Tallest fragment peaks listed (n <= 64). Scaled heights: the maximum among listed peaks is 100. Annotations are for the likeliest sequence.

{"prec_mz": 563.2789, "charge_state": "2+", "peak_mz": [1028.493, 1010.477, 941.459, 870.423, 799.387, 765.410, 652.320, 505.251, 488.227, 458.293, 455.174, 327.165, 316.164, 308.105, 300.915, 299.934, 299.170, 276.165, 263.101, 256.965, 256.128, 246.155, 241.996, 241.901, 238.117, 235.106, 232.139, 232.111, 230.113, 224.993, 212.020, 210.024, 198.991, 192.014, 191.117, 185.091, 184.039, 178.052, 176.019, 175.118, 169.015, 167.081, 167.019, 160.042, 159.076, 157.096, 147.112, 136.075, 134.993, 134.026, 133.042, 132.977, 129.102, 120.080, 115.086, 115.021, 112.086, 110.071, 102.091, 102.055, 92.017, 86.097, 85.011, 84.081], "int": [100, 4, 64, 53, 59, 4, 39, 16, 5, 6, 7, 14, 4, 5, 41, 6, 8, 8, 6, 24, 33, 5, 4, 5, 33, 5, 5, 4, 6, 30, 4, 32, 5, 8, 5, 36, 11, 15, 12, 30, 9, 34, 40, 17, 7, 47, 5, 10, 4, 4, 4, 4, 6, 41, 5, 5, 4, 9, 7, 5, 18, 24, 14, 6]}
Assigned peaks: 175.118 -> y1; 246.155 -> y2; 505.251 -> y4; 652.320 -> y5; 799.387 -> y6; 870.423 -> y7; 941.459 -> y8; 1028.493 -> y9; 185.091 -> b2; 256.128 -> b3; 327.165 -> b4; 488.227 -> y4-NH3; 1010.477 -> y9-H2O; 167.081 -> b2-H2O; 238.117 -> b3-H2O; 157.096 -> a2; 299.170 -> a4; 159.076 -> internal SA; 230.113 -> internal SAA; 308.105 -> internal FC(cam); 455.174 -> internal FFC(cam); 112.086 -> imm R-NH3; 120.080 -> imm F; 133.042 -> imm C(cam)
Proposed sequence: PSAAFFC(cam)VAR, 99%
PTMs: carbamidomethylation on C7 | Formula: C51H76N14O13S | Calculated mass: 1124.5437 Da | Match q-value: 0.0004 | Protein: Gamma-glutamylcyclotransferase (GGCT, O75223) | Location: 36-45 | Protein's organism: Homo sapiens | Observed mass: 1124.543 Da | Stretches of unproven order: C7-V8

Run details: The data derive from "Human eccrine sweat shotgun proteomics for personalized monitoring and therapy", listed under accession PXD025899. Sample origin: Homo sapiens. The sample: material: eccrine sweat; clinical group: healthy. Digest: trypsin. The mass spectrometer was Q Exactive Plus. Multiply charged fragments may be listed at their singly charged m/z, since the data were charge-deconvoluted.